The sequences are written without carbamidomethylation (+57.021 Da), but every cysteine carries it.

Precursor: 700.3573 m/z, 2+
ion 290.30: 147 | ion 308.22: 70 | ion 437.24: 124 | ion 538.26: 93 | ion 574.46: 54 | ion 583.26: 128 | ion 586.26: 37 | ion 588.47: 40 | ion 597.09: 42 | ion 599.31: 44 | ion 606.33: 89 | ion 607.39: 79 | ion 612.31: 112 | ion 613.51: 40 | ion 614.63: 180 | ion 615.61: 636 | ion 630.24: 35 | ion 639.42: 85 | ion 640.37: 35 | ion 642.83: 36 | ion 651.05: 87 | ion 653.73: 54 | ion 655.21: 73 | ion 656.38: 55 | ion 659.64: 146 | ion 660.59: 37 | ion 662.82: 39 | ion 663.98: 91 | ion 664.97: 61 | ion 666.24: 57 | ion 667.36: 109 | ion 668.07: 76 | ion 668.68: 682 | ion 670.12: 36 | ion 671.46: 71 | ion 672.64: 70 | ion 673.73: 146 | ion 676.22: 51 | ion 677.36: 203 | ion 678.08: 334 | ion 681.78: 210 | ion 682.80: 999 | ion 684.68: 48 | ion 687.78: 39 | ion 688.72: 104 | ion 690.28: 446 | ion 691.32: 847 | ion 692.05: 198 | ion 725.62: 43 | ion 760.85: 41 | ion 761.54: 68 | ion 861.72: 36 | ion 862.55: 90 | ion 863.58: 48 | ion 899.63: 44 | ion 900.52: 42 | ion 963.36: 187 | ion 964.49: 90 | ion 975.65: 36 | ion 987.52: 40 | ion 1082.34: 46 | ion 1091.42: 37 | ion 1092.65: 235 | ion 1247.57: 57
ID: GIHETTFNSIM[Oxidation]K[Label:13C(6)]
Confidence: probable, 90%
Other candidates: none
PTMs: oxidation on M11 and a heavy SILAC label on K12
Formula: C54[13C]6H96N16O20S
Theoretical neutral mass: 1398.6909 Da
Precursor error: +6.5 ppm
Matched intensity: 36%
Backbone bonds with an ion: 8 of 11
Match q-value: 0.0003
Stretches of unproven order: G1-I2, N8-S9, I10-M11
Peak annotations: b3-H2O at 290.30 | b3 at 308.22 | b4 at 437.24 | b5 at 538.26 | y10-H2O²⁺ at 606.33 | y5 at 614.63 | y10²⁺ at 615.61 | b6 at 639.42 | b6 M+1 at 640.37 | precursor-H2O²⁺ at 691.32 | y6 at 761.54 | y7 at 862.55 | y7 M+1 at 863.58 | y8 at 963.36 | y8 M+1 at 964.49 | b9 at 987.52 | y9 at 1092.65 | b11 at 1247.57

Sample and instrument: The specimen is from Mus musculus. Recorded for this sample: strain: TtT/GF; material: cultured cells; silac mix: vehicle (light) and TGFβ (heavy); fraction: fraction 16. The peptides come from proteins digested with trypsin. Acquisition instrument: LTQ Orbitrap. Fragment masses are of low resolution, good to about 0.5 m/z.